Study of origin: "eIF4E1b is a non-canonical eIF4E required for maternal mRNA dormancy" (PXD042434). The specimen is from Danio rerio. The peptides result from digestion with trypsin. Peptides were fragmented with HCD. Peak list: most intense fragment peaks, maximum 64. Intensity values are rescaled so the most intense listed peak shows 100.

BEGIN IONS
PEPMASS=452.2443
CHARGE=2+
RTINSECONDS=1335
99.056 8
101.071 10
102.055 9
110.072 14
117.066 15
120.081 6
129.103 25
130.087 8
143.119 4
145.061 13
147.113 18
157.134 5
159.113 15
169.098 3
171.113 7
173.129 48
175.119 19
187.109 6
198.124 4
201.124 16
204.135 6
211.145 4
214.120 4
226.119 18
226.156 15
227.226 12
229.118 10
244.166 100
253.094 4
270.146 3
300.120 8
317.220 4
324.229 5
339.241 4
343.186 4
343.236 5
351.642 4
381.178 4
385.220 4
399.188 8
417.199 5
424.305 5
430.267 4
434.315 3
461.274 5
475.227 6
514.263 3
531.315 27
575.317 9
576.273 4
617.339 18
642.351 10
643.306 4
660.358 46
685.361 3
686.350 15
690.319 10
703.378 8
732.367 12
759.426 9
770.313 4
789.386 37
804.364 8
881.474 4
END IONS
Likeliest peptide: GSVETSVPK, high
Bonds covered: 7 of 8
Labelled peaks: {"y_2": 244.166, "y_6": 660.358, "y_5": 531.315, "y_1-H2O": 129.103, "b_3-H2O": 226.119, "y_1": 147.113, "y_2-H2O": 226.156, "a_2": 117.066, "b_2": 145.061, "y_6-H2O": 642.351, "y_7": 759.426, "immonium E": 102.055, "y_1-NH3": 130.087, "y_3": 343.236, "internal SVET": 417.199, "y_4": 430.267}